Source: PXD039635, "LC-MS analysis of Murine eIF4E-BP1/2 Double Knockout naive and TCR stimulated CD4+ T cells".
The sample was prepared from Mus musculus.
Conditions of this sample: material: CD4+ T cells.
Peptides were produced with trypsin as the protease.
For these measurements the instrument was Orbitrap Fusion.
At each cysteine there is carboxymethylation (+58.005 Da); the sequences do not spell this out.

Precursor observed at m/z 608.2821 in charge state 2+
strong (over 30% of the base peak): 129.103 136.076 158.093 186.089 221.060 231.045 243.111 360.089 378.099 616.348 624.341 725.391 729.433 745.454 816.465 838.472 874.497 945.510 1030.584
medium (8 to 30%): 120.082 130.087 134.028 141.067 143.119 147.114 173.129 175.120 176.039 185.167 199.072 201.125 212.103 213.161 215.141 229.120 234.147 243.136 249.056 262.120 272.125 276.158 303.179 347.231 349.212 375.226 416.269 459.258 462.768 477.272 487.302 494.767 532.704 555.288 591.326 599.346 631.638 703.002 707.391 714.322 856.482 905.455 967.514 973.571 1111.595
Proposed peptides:
  CSEITFQTTK: 99%
Modifications: only the fixed ones
Molecular formula: C51H82N12O20S
Calculated mass: 1214.5489 Da
Error: +0.6 ppm
Explained intensity: 34%
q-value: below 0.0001
From protein: Diacylglycerol kinase alpha (Dgka, O88673)
Position in protein: 677-686
Species: Mus musculus
Neutral mass: 1214.550 Da
Order not shown by the fragments: C1-S2
Peak labels: immonium F = 120.082, y1-H2O = 129.103, y1-NH3 = 130.087, a1 = 134.028, y1 = 147.114, a2 = 221.060, b2-H2O = 231.045, b2 = 249.056, y3 = 349.212, b3-H2O = 360.089, b3 = 378.099, y4-H2O = 459.258, y4 = 477.272, y5 = 624.341, y6 = 725.391, y7 = 838.472, y8 = 967.514
Probably co-isolated: NAGVEGSLIVEK/2 at m/z 608.33, with b2 = 186.089, b3 = 243.111, y2 = 276.158, y3 = 375.226, y7 = 745.454, y8 = 874.497, y9 = 973.571, y10 = 1030.584